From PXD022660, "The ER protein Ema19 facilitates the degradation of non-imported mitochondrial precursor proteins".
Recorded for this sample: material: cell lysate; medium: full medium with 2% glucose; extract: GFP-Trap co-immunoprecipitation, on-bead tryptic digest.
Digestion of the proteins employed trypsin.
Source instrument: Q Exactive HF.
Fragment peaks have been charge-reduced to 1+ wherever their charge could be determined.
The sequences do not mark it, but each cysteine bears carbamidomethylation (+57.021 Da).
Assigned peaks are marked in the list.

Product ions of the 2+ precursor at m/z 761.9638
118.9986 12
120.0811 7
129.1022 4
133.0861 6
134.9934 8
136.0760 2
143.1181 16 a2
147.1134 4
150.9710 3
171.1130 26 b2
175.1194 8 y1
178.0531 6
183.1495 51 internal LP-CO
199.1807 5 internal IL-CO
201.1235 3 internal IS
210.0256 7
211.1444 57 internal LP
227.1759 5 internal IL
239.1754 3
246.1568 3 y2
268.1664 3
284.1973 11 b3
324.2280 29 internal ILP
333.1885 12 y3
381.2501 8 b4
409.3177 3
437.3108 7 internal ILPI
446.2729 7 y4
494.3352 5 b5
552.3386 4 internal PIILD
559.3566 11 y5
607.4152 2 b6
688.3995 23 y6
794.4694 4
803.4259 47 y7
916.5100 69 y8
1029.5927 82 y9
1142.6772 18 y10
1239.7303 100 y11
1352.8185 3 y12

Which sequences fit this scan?
1. GILPIILDELISAR (0.99)